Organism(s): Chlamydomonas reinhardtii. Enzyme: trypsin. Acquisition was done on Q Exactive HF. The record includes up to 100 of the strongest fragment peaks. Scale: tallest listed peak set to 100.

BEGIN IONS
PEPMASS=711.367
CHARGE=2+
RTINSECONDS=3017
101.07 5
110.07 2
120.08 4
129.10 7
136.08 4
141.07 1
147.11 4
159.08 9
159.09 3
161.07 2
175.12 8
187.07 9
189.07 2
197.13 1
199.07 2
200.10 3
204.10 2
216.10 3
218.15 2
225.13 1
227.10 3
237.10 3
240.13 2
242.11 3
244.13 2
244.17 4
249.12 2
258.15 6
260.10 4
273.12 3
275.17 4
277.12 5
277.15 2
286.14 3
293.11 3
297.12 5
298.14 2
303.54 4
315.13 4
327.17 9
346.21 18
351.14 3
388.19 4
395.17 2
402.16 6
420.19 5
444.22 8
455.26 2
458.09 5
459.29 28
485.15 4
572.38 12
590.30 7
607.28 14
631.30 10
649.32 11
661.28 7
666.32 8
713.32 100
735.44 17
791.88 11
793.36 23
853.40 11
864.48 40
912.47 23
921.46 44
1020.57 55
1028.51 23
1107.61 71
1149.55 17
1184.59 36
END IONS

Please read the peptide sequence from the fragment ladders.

The 2+ precursor ion, m/z 711.367, has neutral mass 1420.719 Da.

With water plus a proton (19.018) as the starting point, the y ladder from the C-terminus reads:
y1 147.11: +128.09 = K
y2 275.17: +128.06 = Q
y3 346.21: +71.04 = A
y4 459.29: +113.08 = L/I
y5 572.38: +113.09 = L/I
y6 735.44: +163.06 = Y
y7 864.48: +129.04 = E
y? 1020.57: +156.09 = a gap that fits R, or G + V (order open)
y? 1107.61: +87.04 = S
Beyond the last y ion, up to the whole peptide (MH+): 314.12 = an unresolved gap

We read the b series from the N-terminus, starting from a proton (1.007):
b? 187.07: +186.06 = a gap that fits W, or A + D, or E + G (order open)
b? 315.13: +128.06 = Q
b? 402.16: +87.03 = S

These singly charged ions give only part of the sequence: <gap 186.06>QS<gap 156.09>EYLLAQK. L is written for L/I.

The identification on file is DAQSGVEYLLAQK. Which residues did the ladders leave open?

Gap 186.06 -> DA (186.064)
Gap 156.09 -> GV (156.090)
The whole peptide comes to 1420.720 Da, against 1420.719 measured.

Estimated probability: 99%
Peak assignments:
| m/z | ion |
|---|---|
| 1107.61 | y10 |
| 1020.57 | y9 |
| 864.48 | y7 |
| 459.29 | y4 |
| 346.21 | y3 |
| 735.44 | y6 |
| 572.38 | y5 |
| 159.08 | a2 |
| 187.07 | b2 |
| 129.10 | y1-H2O |
| 258.15 | y2-NH3 |
| 402.16 | b4 |
| 297.12 | b3-H2O |
| 101.07 | immonium Q |
| 275.17 | y2 |
| 315.13 | b3 |
| 147.11 | y1 |
| 136.08 | immonium Y |
| 286.14 | GVE internal |
| 273.12 | QSG internal |
| 244.13 | SGV internal |